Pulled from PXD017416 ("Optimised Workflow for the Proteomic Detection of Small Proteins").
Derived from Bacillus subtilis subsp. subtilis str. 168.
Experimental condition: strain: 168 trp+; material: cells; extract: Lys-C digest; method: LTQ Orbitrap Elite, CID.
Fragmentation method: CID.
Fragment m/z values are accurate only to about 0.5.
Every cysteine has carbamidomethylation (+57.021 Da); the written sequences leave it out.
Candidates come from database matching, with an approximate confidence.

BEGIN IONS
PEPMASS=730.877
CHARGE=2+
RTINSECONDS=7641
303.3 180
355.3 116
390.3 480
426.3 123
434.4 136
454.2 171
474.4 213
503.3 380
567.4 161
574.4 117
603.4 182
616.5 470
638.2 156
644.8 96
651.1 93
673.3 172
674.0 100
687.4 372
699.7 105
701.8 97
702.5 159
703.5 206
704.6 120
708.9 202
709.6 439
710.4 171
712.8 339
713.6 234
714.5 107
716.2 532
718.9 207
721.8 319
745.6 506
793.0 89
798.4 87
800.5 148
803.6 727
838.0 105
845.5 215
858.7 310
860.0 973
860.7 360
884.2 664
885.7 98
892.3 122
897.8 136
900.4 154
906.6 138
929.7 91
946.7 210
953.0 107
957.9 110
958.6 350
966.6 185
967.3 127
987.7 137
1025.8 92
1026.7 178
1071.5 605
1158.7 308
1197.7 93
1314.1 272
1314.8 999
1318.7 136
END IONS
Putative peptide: (+43.01)-VSDEELEIISGVK
Chance of being right: 90%
PTMs: carbamylation on the N-terminus; Molecular formula: C62H105N15O25; Intensity explained: 33%; Protein match: Uncharacterized sugar kinase YdjE (ydjE, O34768); Observed mass: 1459.739 Da; Residues the ladder does not order: S2-E4, G11-V12
Interpreted peaks: 303.3 is y3; 390.3 is y4; 503.3 is y5; 616.5 is y6; 745.6 is y7; 858.7 is y8; 987.7 is y9; 1318.7 is y12; 474.4 is b4; 603.4 is b5; 845.5 is b7; 958.6 is b8; 1158.7 is b10; 1314.8 is b12; 1197.7 is b11-H2O; 721.8 is precursor-H2O²⁺